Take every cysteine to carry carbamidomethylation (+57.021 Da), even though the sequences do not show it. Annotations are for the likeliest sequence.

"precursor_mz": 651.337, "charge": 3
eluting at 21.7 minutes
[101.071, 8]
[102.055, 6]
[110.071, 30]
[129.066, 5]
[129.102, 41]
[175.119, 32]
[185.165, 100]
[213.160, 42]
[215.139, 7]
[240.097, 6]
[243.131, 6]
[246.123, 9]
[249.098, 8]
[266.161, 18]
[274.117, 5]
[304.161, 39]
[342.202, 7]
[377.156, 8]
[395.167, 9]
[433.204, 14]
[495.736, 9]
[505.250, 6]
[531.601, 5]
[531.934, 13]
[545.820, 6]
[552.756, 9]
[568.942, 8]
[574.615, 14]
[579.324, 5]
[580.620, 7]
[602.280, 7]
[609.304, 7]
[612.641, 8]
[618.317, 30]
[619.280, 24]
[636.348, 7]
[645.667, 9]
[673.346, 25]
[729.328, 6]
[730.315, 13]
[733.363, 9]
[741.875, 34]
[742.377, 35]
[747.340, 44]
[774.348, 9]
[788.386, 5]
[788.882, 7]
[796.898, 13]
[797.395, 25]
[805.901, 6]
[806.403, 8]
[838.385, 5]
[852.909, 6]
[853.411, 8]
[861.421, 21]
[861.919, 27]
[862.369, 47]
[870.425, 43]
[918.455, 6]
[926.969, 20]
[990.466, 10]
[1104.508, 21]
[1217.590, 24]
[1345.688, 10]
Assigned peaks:
m/z 101.07: Imm-Q
m/z 102.06: Imm-E
m/z 110.07: Imm-H
m/z 175.12: y(1)
m/z 185.17: a(2)
m/z 213.16: b(2)
m/z 215.14: int(LE-CO)
m/z 243.13: int(LE)
m/z 266.16: int(HK)
m/z 304.16: y(2)
m/z 342.20: b(3)
m/z 377.16: int(EQH-H2O)
m/z 395.17: int(EQH)
m/z 433.20: y(3)
m/z 495.74: y(7)²⁺
m/z 545.82: b(9)²⁺
m/z 552.76: y(8)²⁺
m/z 580.62: y(13)³⁺
m/z 609.30: y(9)²⁺
m/z 618.32: y(14)³⁺
m/z 619.28: y(4)
m/z 645.67: parent-NH3³⁺
m/z 673.35: y(10)²⁺
m/z 729.33: y(5)-H2O
m/z 730.32: y(5)-NH3
m/z 733.36: y(11)-NH3²⁺
m/z 741.88: y(11)²⁺
m/z 742.38: y(11)²⁺ M+1
m/z 747.34: y(5)
m/z 796.90: y(12)-H2O²⁺
m/z 797.40: y(12)-NH3²⁺
m/z 805.90: y(12)²⁺
m/z 806.40: y(12)²⁺ M+1
m/z 861.42: y(13)-H2O²⁺
m/z 861.92: y(13)-NH3²⁺
m/z 862.37: y(6)
m/z 870.43: y(13)²⁺
m/z 918.46: y(14)-NH3²⁺
m/z 926.97: y(14)²⁺
m/z 990.47: y(7)
m/z 1104.51: y(8)
m/z 1217.59: y(9)
m/z 1345.69: y(10)
Rank 1: VLEQHKLNKDQWEER (firm)
Chemical formula: C85H134N26O27; Theoretical neutral mass: 1950.9912 Da; Explained intensity: 82%; Backbone bonds with an ion: 14 of 14; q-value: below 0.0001; Protein: Moesin (MSN, P26038); Residues: 157-171; Taxon: Homo sapiens; Measured neutral mass: 1950.989 Da

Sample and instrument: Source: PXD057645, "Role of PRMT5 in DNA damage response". Sample origin: Homo sapiens. Sample details: treatment: untreated. Digestion was done with trypsin. Acquisition details: instrument Orbitrap Exploris 240, fragmentation HCD.